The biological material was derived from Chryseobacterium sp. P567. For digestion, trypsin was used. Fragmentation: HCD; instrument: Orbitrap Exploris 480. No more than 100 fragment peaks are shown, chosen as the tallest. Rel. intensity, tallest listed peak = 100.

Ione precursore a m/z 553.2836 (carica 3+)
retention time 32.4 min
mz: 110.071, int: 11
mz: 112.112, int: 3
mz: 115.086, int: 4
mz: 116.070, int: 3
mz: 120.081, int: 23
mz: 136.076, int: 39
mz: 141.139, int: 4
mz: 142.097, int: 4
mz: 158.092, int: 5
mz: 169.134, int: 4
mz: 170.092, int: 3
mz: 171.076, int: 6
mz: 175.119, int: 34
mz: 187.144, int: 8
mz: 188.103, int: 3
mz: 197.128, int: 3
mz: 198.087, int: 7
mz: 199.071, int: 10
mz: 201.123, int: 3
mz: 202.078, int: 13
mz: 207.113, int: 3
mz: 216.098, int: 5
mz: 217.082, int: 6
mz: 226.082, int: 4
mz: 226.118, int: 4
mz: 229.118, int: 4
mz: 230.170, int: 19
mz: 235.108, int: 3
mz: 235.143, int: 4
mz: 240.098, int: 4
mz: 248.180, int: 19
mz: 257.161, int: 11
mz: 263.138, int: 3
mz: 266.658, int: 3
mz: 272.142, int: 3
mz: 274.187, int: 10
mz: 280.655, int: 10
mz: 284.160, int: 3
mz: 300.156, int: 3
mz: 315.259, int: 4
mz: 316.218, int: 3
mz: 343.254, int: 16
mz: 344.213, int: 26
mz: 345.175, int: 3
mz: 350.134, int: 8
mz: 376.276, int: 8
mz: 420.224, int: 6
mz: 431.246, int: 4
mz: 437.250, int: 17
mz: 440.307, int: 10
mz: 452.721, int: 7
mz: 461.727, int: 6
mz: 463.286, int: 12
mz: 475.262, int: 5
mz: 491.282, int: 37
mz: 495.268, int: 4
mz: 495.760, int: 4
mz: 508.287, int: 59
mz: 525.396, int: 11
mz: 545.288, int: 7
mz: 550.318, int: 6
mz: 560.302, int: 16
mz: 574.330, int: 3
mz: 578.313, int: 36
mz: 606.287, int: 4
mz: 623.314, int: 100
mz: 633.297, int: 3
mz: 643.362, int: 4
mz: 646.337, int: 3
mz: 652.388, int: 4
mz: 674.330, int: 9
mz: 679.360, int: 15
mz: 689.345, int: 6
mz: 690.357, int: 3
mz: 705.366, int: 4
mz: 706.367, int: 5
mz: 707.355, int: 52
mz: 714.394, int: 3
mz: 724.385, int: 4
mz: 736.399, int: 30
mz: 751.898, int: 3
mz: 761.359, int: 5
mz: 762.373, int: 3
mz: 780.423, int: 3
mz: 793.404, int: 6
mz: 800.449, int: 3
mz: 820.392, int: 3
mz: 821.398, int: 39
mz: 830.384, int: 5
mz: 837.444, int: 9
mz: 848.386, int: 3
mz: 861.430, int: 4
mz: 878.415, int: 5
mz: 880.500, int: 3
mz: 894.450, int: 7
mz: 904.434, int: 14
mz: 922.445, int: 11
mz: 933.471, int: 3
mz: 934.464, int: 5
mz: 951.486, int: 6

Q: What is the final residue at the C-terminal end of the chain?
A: Arginine [R].

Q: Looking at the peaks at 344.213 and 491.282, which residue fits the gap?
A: Measured gap 147.069 versus residue mass 147.068: a match to phenylalanine (F).

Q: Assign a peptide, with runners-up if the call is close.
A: [TMT6plex]-NFSENTLDAYVR (0.99)

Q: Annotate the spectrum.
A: immonium F (120.081); immonium Y (136.076); y1-NH3 (158.092); y1 (175.119); int(NT-CO) (188.103); int(NT-H2O) (198.087); int(SE-H2O) (199.071); int(LD-CO) (201.123); int(FS-CO) (207.113); int(NT) (216.098); int(SE) (217.082); int(LD) (229.118); tag ion (230.170); int(FS) (235.108); int(YV-CO) (235.143); y2-NH3 (257.161); int(YV) (263.138); y2 (274.187); int(LDA) (300.156); a1 (316.218); b1 (344.213); int(DAY) (350.134); y3-NH3 (420.224); y3 (437.250); a2 (463.286); b2 (491.282); y4 (508.287); a3 (550.318); b3-H2O (560.302); b3 (578.313); y5-NH3 (606.287); y5 (623.314); a4 (679.360); b4-H2O (689.345); b4 (707.355); y6 (736.399); a5 (793.404); b5 (821.398); y7 (837.444); a6 (894.450); b6-H2O (904.434); b6 (922.445); y8-H2O (933.471); y8-NH3 (934.464); y8 (951.486)

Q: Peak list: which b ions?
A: b1, b2, b3, b4, b5 and b6.

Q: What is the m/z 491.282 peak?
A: The identity of the m/z 491.282 peak is b2: the first 2 residues (NF), charge 1+.